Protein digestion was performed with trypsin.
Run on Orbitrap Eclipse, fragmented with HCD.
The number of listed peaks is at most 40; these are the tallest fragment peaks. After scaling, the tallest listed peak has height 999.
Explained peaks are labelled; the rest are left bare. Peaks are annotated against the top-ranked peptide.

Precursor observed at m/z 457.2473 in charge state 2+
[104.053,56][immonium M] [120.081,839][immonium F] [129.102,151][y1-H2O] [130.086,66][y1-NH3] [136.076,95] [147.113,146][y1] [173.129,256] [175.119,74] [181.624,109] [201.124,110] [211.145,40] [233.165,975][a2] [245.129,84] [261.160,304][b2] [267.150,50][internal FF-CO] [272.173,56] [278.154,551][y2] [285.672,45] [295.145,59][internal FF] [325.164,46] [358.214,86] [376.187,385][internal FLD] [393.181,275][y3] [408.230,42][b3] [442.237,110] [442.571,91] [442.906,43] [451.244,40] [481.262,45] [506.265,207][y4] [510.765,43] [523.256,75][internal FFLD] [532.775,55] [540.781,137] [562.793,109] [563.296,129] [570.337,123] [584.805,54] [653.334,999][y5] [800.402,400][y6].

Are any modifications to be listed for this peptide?
The answer is no.

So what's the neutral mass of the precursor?
Evaluating 2 × (m/z − 1.00728) gives 912.480 Da.

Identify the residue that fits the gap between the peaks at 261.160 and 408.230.
Between the peaks lies a gap of 147.070, matching phenylalanine (F), for which the residue mass is 147.068.

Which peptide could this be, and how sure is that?
#1 LFFLDMK, firm, 99%

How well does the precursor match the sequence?
Calc. m/z 457.2462, error +2.3 ppm.

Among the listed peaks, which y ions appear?
y1, y2, y3, y4, y5 and y6.

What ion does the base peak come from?
mz=653.334; ion=y5; description=the last 5 residues (FLDMK), charge 1+